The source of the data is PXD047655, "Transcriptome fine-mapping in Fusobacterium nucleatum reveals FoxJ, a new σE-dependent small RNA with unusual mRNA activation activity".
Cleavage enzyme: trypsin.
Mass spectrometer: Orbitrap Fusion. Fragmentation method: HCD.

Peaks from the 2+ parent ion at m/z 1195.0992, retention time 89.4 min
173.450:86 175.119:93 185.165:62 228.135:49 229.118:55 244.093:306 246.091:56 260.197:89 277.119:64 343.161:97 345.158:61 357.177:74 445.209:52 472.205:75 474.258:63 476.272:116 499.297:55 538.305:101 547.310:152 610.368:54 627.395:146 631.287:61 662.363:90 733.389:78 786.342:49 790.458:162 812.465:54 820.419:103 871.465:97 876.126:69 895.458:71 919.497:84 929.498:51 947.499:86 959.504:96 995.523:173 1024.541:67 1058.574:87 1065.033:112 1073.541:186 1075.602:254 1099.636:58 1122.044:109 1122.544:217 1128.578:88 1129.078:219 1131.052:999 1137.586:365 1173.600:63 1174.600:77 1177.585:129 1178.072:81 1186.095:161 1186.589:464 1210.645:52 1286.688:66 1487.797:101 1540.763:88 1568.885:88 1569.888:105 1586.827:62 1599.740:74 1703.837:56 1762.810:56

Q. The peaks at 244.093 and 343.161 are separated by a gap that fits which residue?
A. The distance between the peaks is 99.068, which fits the residue mass of valine (V), 99.068.

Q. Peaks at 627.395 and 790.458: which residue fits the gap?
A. The interval measures 163.063 and matches tyrosine (Y), residue mass 163.063.

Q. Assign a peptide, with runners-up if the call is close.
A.
- DQVEQWNSVLDREYPNLRK, high

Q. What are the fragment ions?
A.
mz,ion
1186.59,parent-NH3++
1137.59,y18++
244.09,b2
1075.60,y8
1129.08,y18-NH3++
1122.54,b18++ iso1
790.46,y6
1186.10,parent-H2O++
627.40,y5
1122.04,b18++
343.16,b3
959.50,y15++
1128.58,y18-H2O++
1058.57,y8-NH3
919.50,y7
1174.60,y9-NH3 iso1
472.21,b4
1599.74,b13
357.18,internal QVE
1286.69,y10-NH3
1173.60,y9-NH3
1586.83,y13-NH3
1762.81,b14
229.12,internal VE
610.37,y5-NH3
786.34,b6
228.14,internal QV

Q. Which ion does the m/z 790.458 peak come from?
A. The ion y6 accounts for m/z 790.458: the last 6 residues (YPNLRK), charge 1+.

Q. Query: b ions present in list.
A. b2, b3, b4, b6, b13, b14 and b18.

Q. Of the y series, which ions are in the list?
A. y5, y6, y7, y8, y15 and y18.

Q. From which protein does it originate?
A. Peptidyl-prolyl cis-trans isomerase (HMPREF0397_1674, D5REN9), residues 197 to 215.